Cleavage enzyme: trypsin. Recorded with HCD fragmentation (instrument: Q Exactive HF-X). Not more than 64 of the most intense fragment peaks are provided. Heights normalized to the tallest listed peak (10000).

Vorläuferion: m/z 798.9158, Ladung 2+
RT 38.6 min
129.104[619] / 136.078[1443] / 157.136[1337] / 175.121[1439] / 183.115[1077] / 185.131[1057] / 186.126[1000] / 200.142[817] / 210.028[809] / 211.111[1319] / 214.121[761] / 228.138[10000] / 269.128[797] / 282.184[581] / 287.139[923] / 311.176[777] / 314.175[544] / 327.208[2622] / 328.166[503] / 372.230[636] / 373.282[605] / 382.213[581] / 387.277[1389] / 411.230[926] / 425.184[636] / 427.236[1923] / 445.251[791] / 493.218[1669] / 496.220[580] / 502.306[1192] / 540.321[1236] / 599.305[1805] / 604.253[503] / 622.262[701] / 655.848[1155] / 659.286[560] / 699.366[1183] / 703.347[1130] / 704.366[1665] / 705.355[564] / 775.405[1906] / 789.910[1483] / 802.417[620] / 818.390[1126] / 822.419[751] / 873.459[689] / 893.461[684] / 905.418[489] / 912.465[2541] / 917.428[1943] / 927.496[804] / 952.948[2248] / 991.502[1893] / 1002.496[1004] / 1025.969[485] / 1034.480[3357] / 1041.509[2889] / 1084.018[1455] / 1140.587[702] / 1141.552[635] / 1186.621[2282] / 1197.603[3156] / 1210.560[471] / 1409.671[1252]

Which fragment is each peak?
| m/z | ion |
|---|---|
| 175.121 | y1 |
| 387.277 | y3 |
| 502.306 | y4 |
| 704.366 | y6 |
| 775.405 | y7 |
| 912.465 | y8 |
| 1041.509 | y9 |
| 1140.587 | y10 |
| 1197.603 | y11 |
| 599.305 | y11 2+ |
| 655.848 | y12 2+ |
| 699.366 | y13 2+ |
| 287.139 | b4 |
| 822.419 | b9 |
| 893.461 | b10 |
| 1210.560 | b13 |
| 269.128 | b4-H2O |
| 382.213 | b5-H2O |
| 789.910 | prec-H2O 2+ |
| 425.184 | internal EHAS |

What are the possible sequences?
AGASLGVEHASDDVIR - 99%

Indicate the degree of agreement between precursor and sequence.
The m/z calculates to 798.9025, so the error is +16.7 ppm.

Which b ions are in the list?
b4, b9, b10 and b13.

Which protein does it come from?
Ribonuclease M5 (rnmV, A0A1D2L0G5, Brochothrix thermosphacta), residues 90 to 105.

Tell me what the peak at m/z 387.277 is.
The peak at m/z 387.277 comes from y3, that is, the last 3 residues (VIR), charge 1+.